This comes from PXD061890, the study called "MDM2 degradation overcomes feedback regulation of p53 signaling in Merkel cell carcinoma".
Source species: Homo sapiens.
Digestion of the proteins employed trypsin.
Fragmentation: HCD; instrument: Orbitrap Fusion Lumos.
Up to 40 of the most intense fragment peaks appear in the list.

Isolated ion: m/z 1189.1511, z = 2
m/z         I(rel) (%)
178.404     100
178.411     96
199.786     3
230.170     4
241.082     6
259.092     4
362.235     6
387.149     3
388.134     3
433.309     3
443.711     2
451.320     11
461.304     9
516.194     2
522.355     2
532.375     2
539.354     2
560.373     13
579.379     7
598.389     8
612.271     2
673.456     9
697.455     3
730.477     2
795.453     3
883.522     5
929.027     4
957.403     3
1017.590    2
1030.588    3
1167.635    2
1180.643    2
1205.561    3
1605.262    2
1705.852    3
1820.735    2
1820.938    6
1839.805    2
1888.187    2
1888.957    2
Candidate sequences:
1. [TMTpro]-GVVIGTGENSEFGEVFK[TMTpro] (confidence 0.99)
PTMs: a TMTpro tag on the N-terminus and a TMTpro tag on K17
Matched intensity: 22%
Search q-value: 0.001
From protein: Calcium-transporting ATPase type 2C member 1 (ATP2C1, P98194)
Residues: 230-246
Organism: Homo sapiens
Neutral mass: 2376.288 Da
Peak assignments: 362.235: b1, 433.309: a2, 451.320: y1, 461.304: b2, 532.375: a3, 560.373: b3, 598.389: y2, 673.456: b4, 697.455: y3, 730.477: b5, 883.522: y5, 1017.590: b8, 1030.588: y6, 1180.643: precursor-NH3++